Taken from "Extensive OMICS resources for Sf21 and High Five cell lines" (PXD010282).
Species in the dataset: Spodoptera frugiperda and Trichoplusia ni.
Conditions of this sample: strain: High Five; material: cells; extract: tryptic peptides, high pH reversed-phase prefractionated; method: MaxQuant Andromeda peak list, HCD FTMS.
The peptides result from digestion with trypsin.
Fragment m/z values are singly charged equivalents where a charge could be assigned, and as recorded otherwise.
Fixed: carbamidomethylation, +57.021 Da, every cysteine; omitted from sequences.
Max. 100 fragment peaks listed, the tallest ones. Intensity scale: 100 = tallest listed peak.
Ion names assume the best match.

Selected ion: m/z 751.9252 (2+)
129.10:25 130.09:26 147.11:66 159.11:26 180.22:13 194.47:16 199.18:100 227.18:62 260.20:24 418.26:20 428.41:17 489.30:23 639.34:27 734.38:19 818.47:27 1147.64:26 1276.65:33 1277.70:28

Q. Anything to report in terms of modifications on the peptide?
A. No, none.

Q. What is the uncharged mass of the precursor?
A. It comes to 1501.836 Da, via (m/z − 1.00728) × 2.

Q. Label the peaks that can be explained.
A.
199.18 → a2
147.11 → y1
227.18 → b2
1276.65 → y12
818.47 → y8
130.09 → y1-NH3
1147.64 → y11
129.10 → y1-H2O
260.20 → y2
489.30 → y5
418.26 → y4

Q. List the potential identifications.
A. LIESNKDTIASALK
Chance of being right: 99%
Lower-ranked matches: none found

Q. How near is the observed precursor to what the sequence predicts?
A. Theoretical m/z 751.9249; mass error +0.4 ppm.